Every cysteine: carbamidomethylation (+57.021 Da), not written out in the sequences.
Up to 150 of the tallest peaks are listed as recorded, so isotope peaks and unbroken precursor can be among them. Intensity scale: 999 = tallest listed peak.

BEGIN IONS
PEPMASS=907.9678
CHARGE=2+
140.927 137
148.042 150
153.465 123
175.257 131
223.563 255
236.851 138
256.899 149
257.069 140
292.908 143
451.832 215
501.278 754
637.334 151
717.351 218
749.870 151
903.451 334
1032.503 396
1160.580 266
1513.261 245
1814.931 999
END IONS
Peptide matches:
#1 EIGQNLKESVTDTPGAR (probable)
Mods: none
Intensity explained: 64%
Backbone bonds with an ion: 6 of 16
Organism: Nitrososphaera viennensis
Neutral mass: 1813.921 Da
Fragment matches: y5+ 501.28, y12++ 637.33, y7+ 717.35, y14-NH3++ 749.87, y9+ 903.45, y10+ 1032.50, y11+ 1160.58, precursor+ 1814.93

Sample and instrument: Derived from Nitrososphaera viennensis EN76. Experimental condition: strain: EN76; material: cells; treatment: copper limitation (TETA chelator); time: 13 days; extract: TRIzol protein extract. Proteins were subjected to digestion with trypsin. Acquired on Q Exactive Plus. Multiply charged fragments may be listed at their singly charged m/z, since the data were charge-deconvoluted.